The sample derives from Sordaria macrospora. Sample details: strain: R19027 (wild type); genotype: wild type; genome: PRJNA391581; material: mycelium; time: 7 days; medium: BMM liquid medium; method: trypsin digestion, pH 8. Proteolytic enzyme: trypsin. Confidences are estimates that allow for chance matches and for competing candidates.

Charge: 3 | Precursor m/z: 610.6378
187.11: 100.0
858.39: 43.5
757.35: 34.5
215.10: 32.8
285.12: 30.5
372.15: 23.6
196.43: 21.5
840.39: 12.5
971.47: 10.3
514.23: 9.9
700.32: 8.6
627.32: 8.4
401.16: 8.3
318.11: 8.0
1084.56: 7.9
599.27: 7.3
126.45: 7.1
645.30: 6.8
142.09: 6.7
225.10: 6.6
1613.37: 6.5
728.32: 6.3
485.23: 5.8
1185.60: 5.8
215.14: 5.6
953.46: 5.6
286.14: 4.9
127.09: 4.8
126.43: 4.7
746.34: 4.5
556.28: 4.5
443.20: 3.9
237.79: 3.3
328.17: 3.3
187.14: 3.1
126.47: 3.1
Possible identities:
* DVADMLTLLTGTNLSHE, probability 0.99
Mods: none; Matched intensity: 81%; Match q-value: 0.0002; Species: Sordaria macrospora; Specificity: one end was not made by the enzyme; Residues whose order the peaks leave open: D1-V2, M5-L6, H16-E17
What each peak is:
187.11	a_2
187.14	internal-LT-28
215.10	b_2
215.14	internal-LT
225.10	internal-SH
285.12	y_2
286.14	b_3
318.11	internal-ADM
372.15	y_3
401.16	b_4
485.23	y_4
599.27	y_5
645.30	b_6
700.32	y_6
728.32	b_7-18
746.34	b_7
757.35	y_7
840.39	y_8-18
858.39	y_8
953.46	y_9-18
971.47	y_9
1084.56	y_10
1185.60	y_11